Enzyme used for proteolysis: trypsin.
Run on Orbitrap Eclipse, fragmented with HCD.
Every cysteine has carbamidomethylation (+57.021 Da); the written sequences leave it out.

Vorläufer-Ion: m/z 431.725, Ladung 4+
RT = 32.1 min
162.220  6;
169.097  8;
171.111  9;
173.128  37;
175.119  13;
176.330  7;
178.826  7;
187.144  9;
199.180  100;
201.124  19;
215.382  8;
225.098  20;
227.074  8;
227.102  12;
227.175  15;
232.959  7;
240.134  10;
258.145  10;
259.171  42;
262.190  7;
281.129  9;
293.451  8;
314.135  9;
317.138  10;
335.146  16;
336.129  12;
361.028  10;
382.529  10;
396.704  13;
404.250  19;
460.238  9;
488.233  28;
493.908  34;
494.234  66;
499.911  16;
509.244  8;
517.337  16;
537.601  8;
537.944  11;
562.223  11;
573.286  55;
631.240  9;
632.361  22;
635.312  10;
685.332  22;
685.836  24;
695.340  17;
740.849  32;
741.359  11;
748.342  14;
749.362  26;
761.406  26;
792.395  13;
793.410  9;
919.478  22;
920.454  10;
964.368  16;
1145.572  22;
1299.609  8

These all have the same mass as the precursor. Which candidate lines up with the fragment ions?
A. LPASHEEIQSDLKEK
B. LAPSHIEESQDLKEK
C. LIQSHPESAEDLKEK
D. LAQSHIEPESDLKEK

Selected: C, LIQSHPESAEDLKEK. Matched b and y ions: 6 for A, 5 for B, 15 for C and 5 for D.

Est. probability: 0.99
Marked peaks: [(199.180, "a_2"), (573.286, "y_10^2"), (259.171, "y_4^2"), (740.849, "y_13-17^2"), (749.362, "y_13^2"), (761.406, "y_6"), (685.836, "y_12^2+i"), (919.478, "y_8"), (1145.572, "y_10"), (632.361, "y_5"), (685.332, "y_12^2"), (225.098, "int SH"), (404.250, "y_3"), (517.337, "y_4"), (499.911, "y_13^3"), (227.175, "b_2"), (227.102, "int PE"), (382.529, "y_10^3"), (258.145, "y_2-18"), (314.135, "int PES"), (460.238, "y_8^2"), (537.601, "y_14^3")]